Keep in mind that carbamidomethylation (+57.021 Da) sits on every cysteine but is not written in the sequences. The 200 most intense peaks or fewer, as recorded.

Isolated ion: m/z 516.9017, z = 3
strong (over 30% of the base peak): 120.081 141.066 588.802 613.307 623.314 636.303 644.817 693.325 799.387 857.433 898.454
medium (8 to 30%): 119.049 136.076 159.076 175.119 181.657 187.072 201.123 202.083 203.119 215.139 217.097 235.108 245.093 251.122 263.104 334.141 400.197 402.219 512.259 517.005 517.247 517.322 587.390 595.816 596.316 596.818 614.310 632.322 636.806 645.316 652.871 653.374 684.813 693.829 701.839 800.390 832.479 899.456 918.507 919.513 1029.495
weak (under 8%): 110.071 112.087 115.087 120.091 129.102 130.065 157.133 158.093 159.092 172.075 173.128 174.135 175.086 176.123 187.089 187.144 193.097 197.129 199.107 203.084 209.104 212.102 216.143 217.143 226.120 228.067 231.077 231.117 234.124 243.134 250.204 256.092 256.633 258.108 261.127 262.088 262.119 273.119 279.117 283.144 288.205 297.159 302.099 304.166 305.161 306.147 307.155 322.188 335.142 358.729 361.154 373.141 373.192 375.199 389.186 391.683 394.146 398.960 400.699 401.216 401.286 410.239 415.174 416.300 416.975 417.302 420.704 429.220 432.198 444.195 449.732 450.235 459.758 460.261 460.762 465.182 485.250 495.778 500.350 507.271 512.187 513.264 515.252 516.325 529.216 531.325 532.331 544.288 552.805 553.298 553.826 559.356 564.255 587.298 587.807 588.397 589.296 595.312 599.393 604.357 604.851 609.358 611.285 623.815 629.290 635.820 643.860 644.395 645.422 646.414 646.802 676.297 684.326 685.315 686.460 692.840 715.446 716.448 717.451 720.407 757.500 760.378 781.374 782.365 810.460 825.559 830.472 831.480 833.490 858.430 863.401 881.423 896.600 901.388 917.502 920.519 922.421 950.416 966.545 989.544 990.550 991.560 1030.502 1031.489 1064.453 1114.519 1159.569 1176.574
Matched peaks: [(175.119, "y1 +R"), (304.166, "y2 +E"), (375.199, "y3 +A"), (512.259, "y4 +H"), (256.633, "y4 2+"), (613.307, "y5 +T"), (307.155, "y5 2+"), (799.387, "y6 +W"), (400.197, "y6 2+"), (898.454, "y7 +V"), (449.732, "y7 2+"), (1029.495, "y8 +M"), (515.252, "y8 2+"), (1176.574, "y9 +F"), (187.072, "b2 +AD"), (258.108, "b3 +A"), (158.093, "y1-NH3"), (781.374, "y6-H2O"), (782.365, "y6-NH3"), (391.683, "y6-NH3 2+"), (881.423, "y7-NH3"), (159.076, "a2"), (302.099, "internal-DAD"), (334.141, "internal-ADF"), (394.146, "internal-DFM"), (465.182, "internal-ADFM"), (110.071, "imm H"), (112.087, "imm R-NH3"), (120.081, "imm F"), (159.092, "imm W"), (176.123, "y1 isotope"), (335.142, "internal-ADF isotope"), (400.699, "y6 2+ isotope"), (450.235, "y7 2+ isotope"), (513.264, "y4 isotope"), (614.310, "y5 isotope"), (800.390, "y6 isotope"), (899.456, "y7 isotope"), (1030.502, "y8 isotope")]
Call: ADADFMVWTHAER
Assignment confidence: 99%
Could also be: nothing close
Modified residues: none
Theoretical neutral mass: 1547.6827 Da
Mass error: +0.4 ppm
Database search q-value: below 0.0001
Protein match: Coproheme decarboxylase (chdC, P9WL45)
Residues: 64-76
Protein's organism: Mycobacterium tuberculosis

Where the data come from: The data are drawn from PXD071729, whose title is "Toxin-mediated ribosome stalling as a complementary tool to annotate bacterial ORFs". The sample was taken from Mycobacterium tuberculosis H37Rv. Enzymatic digestion was performed using trypsin. MS used: Orbitrap Eclipse.